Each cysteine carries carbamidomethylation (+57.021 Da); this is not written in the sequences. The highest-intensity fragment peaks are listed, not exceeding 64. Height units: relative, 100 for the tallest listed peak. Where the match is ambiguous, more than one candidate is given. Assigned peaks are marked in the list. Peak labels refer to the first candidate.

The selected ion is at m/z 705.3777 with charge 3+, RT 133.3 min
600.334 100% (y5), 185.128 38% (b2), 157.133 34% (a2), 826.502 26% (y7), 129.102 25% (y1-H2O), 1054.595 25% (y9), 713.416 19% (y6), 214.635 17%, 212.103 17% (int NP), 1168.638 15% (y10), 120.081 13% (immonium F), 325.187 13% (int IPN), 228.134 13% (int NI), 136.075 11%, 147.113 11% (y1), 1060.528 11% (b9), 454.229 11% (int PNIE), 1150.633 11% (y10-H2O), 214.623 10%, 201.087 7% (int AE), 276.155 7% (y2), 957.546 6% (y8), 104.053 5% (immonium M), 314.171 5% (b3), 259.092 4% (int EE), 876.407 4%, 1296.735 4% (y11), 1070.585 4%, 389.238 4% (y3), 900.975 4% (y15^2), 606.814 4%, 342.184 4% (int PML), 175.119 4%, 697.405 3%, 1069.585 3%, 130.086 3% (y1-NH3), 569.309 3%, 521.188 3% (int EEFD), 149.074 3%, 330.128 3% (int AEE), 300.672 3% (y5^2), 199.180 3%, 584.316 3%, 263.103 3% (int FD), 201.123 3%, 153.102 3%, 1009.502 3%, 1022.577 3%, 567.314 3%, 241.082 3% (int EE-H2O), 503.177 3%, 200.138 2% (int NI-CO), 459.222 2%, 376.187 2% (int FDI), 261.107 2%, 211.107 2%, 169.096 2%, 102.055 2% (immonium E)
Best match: LAEEFDIKNPMLIPNIEK
How sure: very strong, 99%
Other candidates: none close
Chemical formula: C96H156N22O29S; Share of listed intensity explained: 82%; Cleavages seen: 12 of 17; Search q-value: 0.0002

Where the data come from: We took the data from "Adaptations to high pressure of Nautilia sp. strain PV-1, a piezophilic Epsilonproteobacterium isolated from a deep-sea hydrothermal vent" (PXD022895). Species: Nautilia sp. PV-1. The study examines how hydrostatic pressure affects protein expression in a piezophilic, thermophilic, chemolithoautotrophic deep-sea vent bacterium. Cells were grown in a high-pressure continuous culture at high pressure (20 MPa) and low pressure, and in low-pressure batch culture, and compared by label-free spectral-counting proteomics with two biological and two technical replicates. Sample conditions: strain: PV-1; material: cells; genome: NZ_CP026530. Proteolysis: trypsin. Tandem mass spectra were obtained on Q Exactive HF.